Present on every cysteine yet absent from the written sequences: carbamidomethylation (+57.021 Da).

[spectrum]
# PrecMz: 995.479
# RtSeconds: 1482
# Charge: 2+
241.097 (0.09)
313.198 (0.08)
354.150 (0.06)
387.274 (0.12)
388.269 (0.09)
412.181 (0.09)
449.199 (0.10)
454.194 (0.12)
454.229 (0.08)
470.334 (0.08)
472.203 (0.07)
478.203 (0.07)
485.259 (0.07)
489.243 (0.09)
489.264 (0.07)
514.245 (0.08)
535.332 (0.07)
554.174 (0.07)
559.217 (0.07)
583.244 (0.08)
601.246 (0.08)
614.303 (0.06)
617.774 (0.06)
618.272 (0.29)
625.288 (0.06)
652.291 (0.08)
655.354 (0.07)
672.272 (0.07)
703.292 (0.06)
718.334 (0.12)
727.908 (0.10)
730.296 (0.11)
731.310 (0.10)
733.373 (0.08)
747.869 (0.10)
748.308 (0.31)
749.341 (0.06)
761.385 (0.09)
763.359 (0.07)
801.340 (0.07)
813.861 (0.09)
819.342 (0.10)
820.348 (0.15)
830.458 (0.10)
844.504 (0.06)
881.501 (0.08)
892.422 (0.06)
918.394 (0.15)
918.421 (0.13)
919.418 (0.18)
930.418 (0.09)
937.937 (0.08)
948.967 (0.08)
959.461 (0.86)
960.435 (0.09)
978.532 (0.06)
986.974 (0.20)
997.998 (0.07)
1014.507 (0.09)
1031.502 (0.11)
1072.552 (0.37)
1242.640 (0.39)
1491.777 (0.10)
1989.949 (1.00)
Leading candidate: EAAEAFEAVLPMLEGEQR
How sure: probable
Modifications: none
Calculated mass: 1988.9513 Da
Matched intensity: 51%
Bond coverage: 7 of 17
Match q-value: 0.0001
Neutral mass: 1988.943 Da
Order not fixed by the main ion series: E1-A5, F6-E7, P11-L13, G15-R18
Ions assigned:
489.243  y4
618.272  y5
959.461  y8
1072.552  y9
1242.640  y11
472.203  b5
748.308  b7
819.342  b8
918.421  b9
1031.502  b10
601.246  y5-17
454.194  b5-18
730.296  b7-18
801.340  b8-18
986.974  precursor-17(2+)
1989.949  precursor

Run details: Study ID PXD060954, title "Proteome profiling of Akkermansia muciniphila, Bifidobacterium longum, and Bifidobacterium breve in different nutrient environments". The sample was taken from Akkermansia muciniphila ATCC BAA-835. Protein digestion was performed with trypsin. The experiment used timsTOF Pro as its mass spectrometer.